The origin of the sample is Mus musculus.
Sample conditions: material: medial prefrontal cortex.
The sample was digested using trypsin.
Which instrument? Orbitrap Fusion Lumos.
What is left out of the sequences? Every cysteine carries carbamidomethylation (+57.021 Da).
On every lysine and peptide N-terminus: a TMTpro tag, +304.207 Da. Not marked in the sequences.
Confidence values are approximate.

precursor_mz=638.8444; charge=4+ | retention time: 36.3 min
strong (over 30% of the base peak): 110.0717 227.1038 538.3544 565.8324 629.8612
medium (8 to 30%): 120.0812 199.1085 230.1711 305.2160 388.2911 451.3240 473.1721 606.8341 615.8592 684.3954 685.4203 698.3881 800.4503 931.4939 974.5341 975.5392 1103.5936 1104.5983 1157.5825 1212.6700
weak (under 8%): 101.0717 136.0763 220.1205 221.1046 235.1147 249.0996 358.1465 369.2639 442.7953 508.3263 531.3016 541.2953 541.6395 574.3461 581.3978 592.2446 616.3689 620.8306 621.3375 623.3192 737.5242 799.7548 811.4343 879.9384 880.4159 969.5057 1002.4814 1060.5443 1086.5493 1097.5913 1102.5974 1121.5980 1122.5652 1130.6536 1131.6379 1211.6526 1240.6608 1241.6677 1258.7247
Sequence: KFMDQHPEMDFSK (99%)
Mods: only the fixed ones
Elemental formula: C96[13C]21H181N21[15N]6O31S2
Error: +3.9 ppm
Bonds covered: 12 of 12
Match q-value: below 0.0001
From protein: Nuclear migration protein nudC (Nudc, O35685)
Observed mass: 2551.348 Da
Stretches of unproven order: none
Peaks accounted for:
| m/z | ion |
|---|---|
| 101.0717 | Q immonium |
| 110.0717 | H immonium |
| 120.0812 | F immonium |
| 199.1085 | PE-CO internal |
| 227.1038 | PE internal |
| 305.2160 | tag ion |
| 358.1465 | PEM internal |
| 369.2639 | b1^2+ |
| 442.7953 | b2^2+ |
| 451.3240 | y1 |
| 473.1721 | PEMD internal |
| 508.3263 | b3^2+ |
| 538.3544 | y2 |
| 541.2953 | b8^3+ |
| 565.8324 | b4^2+ |
| 621.3375 | b5-NH3^2+ |
| 623.3192 | b10^3+ |
| 629.8612 | b5^2+ |
| 685.4203 | y3 |
| 698.3881 | b6^2+ |
| 737.5242 | b1 |
| 800.4503 | y4 |
| 811.4343 | b8^2+ |
| 931.4939 | y5 |
| 1060.5443 | y6 |
| 1130.6536 | b4 |
| 1157.5825 | y7 |
| 1241.6677 | b5-NH3 |
| 1258.7247 | b5 |